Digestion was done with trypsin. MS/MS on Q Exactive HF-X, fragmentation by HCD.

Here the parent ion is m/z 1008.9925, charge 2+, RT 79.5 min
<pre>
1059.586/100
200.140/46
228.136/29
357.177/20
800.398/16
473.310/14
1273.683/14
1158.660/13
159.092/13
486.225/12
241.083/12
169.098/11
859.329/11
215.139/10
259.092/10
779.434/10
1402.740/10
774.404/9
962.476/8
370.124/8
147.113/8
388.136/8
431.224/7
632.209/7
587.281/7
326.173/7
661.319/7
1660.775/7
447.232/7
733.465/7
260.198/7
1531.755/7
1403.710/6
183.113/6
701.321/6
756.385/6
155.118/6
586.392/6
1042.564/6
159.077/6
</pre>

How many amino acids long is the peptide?
The peptide has 17 residues.

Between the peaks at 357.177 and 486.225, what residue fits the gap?
It works out to 129.048, which fits glutamate (E) (residue mass 129.043).

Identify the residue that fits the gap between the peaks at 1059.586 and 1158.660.
Gap 99.074: valine (V), residue mass 99.068.

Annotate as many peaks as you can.
y1+ +K (147.11); y2+ +I (260.20); y4+ +NV (473.31); y5+ +I (586.39); y6+ +F (733.47); y9+ +PND (1059.59); y10+ +V (1158.66); y11+ +D (1273.68); y12+ +E (1402.74); y13+ +E (1531.76); b2+ +NI (228.14); b3+ +E (357.18); b4+ +E (486.23); b7+ +EED (859.33); y9-NH3+ (1042.56); a2+ (200.14); int(EE-H2O) (241.08); int(EE) (259.09); int(EEE-H2O) (370.12); int(EEE) (388.14); int(PNDFI) (587.28)

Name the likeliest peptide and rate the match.
NIEEEEDVPNDFINVIK
Confidence: secure
Other candidates: none close